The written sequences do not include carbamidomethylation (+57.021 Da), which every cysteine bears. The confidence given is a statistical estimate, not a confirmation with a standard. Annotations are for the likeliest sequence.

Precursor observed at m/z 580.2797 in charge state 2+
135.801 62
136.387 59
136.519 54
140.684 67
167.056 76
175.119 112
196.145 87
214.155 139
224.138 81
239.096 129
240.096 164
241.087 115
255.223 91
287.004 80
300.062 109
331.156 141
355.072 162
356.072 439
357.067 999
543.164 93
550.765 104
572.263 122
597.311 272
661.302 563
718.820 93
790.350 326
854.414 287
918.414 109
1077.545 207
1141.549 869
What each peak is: 175.119: y1 +R; 661.302: y5; 331.156: y5++; 790.350: y6 +E; 918.414: y7 +Q; 597.311: y5-CH4SO; 854.414: y7-CH4SO; 224.138: b2-H2O; 214.155: a2
Likeliest peptide: QLQEPM[Oxidation]QNR
Assignment confidence: 99%
Elemental formula: C46H78N16O17S
Theoretical neutral mass: 1158.5452 Da
Mass error: -0.3 ppm
Matched intensity: 33%
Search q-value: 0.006
Precursor neutral mass: 1158.545 Da
Order not fixed by the main ion series: Q1-L2, P5-N8

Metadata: Species listed for the study: Spodoptera frugiperda and Trichoplusia ni. Experimental condition: strain: High Five; material: cells; extract: tryptic peptides, high pH reversed-phase prefractionated; method: MaxQuant Andromeda peak list, HCD FTMS. Peptides were produced with trypsin as the protease. Fragments with a clear isotope pattern were recalculated as singly charged ions.